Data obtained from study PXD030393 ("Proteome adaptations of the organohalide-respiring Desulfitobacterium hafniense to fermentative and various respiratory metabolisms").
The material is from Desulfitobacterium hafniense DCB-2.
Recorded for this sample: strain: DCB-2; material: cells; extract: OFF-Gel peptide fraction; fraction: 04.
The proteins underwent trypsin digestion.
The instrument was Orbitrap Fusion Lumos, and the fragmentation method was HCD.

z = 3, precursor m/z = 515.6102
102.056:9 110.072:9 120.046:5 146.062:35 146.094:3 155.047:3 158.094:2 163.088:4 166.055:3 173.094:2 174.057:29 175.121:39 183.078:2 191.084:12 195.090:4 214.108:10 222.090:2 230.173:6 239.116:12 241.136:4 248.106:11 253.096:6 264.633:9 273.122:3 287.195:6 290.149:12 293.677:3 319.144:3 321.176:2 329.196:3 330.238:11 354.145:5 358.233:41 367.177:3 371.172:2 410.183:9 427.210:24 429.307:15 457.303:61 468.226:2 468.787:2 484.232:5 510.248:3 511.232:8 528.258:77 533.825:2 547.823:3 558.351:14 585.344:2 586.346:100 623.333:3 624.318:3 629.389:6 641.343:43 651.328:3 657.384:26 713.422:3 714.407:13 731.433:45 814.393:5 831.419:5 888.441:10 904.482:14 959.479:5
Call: [TMT6plex]-GAVEAGW[Trp->Kynurenin]ITHDR
Probability correct: 0.90
Formula: C64[13C]4H106N19[15N]O21
Mass error: +9.2 ppm
Matched intensity: 77%
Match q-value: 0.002
Precursor neutral mass: 1543.809 Da
Stretches of unproven order: none
Assignments: b4 at 586.346; y4 at 528.258; b3 at 457.303; y5 at 641.343; b2 at 358.233; y1 at 175.121; b5 at 657.384; y3 at 427.210; a3 at 429.307; b7 at 904.482; a4 at 558.351; b6 at 714.407; y2 at 290.149; internal-TH at 239.116; internal-GW[Trp->Kynurenin] at 248.106; a2 at 330.238; y7 at 888.441; y3++ at 214.108; y4++ at 264.633; y3-NH3 at 410.183; imm. E at 102.056; imm. H at 110.072; y4-NH3 at 511.232; b1 at 287.195; tag ion at 230.173; a5 at 629.389; internal-HD at 253.096; internal-THD at 354.145; y6 at 831.419; y6-NH3 at 814.393; y8 at 959.479; y5-H2O at 623.333; y4-H2O at 510.248; y5-NH3 at 624.318; y2-NH3 at 273.122; internal-AGW[Trp->Kynurenin] at 319.144; y1-NH3 at 158.094; y5++ at 321.176